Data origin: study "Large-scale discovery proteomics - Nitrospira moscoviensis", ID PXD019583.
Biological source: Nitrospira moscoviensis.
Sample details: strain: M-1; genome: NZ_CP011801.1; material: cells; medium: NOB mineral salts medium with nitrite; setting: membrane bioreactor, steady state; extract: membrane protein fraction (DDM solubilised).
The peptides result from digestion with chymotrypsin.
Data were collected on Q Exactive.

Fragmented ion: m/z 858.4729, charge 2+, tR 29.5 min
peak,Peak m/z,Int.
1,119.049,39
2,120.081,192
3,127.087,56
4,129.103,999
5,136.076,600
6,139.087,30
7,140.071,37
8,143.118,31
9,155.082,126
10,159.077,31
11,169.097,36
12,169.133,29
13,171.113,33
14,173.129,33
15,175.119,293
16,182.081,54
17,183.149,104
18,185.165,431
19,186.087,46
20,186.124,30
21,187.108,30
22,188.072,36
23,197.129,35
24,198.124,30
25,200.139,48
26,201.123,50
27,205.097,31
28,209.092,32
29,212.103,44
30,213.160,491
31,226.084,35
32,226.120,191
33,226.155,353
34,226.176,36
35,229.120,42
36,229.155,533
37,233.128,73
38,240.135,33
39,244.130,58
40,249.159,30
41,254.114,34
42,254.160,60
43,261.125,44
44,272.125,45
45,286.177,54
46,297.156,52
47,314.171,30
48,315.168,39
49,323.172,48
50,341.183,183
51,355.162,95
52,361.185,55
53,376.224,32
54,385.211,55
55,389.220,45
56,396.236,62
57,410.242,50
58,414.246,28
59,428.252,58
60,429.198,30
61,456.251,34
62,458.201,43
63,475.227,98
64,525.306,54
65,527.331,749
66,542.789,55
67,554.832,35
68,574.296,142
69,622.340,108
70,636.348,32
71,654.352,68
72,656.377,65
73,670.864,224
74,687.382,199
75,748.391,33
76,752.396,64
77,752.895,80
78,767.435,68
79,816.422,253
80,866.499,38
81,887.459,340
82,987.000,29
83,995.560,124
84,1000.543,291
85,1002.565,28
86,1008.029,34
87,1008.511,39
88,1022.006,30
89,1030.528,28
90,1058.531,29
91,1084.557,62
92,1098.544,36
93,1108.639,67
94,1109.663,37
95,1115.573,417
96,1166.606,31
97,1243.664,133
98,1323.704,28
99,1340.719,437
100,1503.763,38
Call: VLYPKDLAEIVNADR - near certain
Chemical formula: C77H126N20O24
Monoisotopic mass: 1714.9254 Da
Error: +3.4 ppm
Share of listed intensity explained: 53%
Cleavages seen: 12 of 14
Source protein: OmpA-like domain-containing protein (NITMOv2_2507, A0A0K2GD97)
Residues: 499-513
Taxon: Nitrospira moscoviensis
Residues whose order the peaks leave open: V1-L2, A13-D14
Fragment assignments:
136.076 → immonium Y
175.119 → y1
185.165 → a2
186.087 → int. NA
201.123 → int. DL-CO
213.160 → b2
226.155 → int. PK
229.120 → int. DL
233.128 → int. YP-CO
244.130 → int. KD
261.125 → int. YP
314.171 → int. LAE
341.183 → int. PKD
361.185 → y3
376.224 → b3
389.220 → int. YPK
428.252 → int. KDLA
429.198 → int. DLAE
458.201 → y4-NH3
475.227 → y4
525.306 → int. PKDLA
574.296 → y5
622.340 → y11++
654.352 → int. PKDLAE
670.864 → y12++
687.382 → y6
752.396 → y13++
752.895 → y13++ M+1
816.422 → y7
887.459 → y8
1000.543 → y9
1098.544 → y10-NH3
1115.573 → y10
1243.664 → y11
1323.704 → y12-NH3
1340.719 → y12